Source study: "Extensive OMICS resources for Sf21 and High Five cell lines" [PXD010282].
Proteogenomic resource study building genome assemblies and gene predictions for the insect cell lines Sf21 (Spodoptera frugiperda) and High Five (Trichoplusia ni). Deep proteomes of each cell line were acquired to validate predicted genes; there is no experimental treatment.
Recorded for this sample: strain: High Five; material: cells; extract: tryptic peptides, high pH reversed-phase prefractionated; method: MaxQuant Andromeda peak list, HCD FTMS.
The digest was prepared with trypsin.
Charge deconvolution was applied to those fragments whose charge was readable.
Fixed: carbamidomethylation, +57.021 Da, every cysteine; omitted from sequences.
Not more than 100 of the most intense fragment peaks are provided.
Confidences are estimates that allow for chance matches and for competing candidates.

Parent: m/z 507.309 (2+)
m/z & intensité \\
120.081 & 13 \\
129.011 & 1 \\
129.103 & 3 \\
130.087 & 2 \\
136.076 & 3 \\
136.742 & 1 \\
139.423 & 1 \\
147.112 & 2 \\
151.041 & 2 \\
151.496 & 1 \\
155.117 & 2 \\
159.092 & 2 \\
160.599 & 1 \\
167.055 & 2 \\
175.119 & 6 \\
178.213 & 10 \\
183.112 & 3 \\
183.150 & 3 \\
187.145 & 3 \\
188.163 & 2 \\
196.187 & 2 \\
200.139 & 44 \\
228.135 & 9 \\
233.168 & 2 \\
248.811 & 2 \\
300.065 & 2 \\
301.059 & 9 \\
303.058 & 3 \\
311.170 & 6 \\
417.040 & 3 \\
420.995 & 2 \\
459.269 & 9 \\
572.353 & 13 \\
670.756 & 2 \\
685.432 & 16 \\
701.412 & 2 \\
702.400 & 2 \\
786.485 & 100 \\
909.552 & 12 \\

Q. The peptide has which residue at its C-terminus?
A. R, arginine.

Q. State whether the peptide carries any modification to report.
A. Nope.

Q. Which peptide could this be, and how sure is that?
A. NITLLNIGR
Reliability: confident
Lower-ranked matches: none in contention

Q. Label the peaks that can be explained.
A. 786.485: y7 | 200.139: a2 | 685.432: y6 | 572.353: y5 | 228.135: b2 | 459.269: y4 | 175.119: y1 | 311.170: b3-H2O

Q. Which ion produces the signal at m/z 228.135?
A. m/z 228.135 is assigned as b2, that is, the first 2 residues (NI), charge 1+.